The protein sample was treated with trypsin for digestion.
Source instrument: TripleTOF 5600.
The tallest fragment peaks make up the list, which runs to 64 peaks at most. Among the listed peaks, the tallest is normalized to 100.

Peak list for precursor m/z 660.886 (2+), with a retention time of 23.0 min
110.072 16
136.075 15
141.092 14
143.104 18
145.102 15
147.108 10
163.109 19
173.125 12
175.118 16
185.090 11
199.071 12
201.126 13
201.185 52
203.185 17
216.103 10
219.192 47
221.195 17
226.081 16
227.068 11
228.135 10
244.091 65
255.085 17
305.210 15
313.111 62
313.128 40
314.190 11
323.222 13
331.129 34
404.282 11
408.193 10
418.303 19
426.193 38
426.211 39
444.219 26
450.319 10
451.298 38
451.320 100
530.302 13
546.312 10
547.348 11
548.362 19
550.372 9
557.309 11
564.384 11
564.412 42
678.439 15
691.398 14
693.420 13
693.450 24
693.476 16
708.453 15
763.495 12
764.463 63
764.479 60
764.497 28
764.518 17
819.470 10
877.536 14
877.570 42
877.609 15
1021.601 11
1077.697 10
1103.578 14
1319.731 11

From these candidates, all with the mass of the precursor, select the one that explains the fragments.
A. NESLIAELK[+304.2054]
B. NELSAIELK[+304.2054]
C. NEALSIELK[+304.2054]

Option A.

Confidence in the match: 99%
Marked peaks: 216.103 [a2] | 226.081 [b2-H2O] | 227.068 [b2-NH3] | 244.091 [b2] | 313.111 [b3-H2O] | 331.129 [b3] | 426.193 [b4-H2O] | 444.219 [b4] | 451.320 [y1] | 564.412 [y2] | 693.450 [y3] | 764.479 [y4] | 877.570 [y5] | 1077.697 [y7]